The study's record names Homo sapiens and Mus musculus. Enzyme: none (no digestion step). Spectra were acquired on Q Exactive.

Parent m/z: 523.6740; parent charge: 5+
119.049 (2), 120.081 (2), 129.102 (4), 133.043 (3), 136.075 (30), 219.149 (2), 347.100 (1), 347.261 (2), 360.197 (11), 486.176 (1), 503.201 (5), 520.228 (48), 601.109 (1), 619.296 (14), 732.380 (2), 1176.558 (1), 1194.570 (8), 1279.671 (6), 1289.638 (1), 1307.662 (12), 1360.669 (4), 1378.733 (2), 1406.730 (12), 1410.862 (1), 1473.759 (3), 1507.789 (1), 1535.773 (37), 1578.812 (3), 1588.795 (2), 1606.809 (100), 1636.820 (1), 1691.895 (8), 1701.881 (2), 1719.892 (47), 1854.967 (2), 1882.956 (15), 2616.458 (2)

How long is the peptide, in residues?
Length: 22 residues.

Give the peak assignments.
mz,ion
120.081,F immonium
133.043,C(cam) immonium
136.075,Y immonium
219.149,a2
347.100,int(C(cam)GE)
360.197,y3
503.201,y4-17
520.228,y4
619.296,y5
732.380,y6
1176.558,b10-18
1194.570,b10
1279.671,a11
1307.662,b11
1378.733,a12
1406.730,b12
1535.773,b13
1578.812,a14
1588.795,b14-18
1606.809,b14
1691.895,a15
1701.881,y15
1719.892,b15
1854.967,a16
1882.956,b16

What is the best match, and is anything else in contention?
FVKQHLC(cam)GSHLVEALYLVC(cam)GER-(amid) - firm, 99%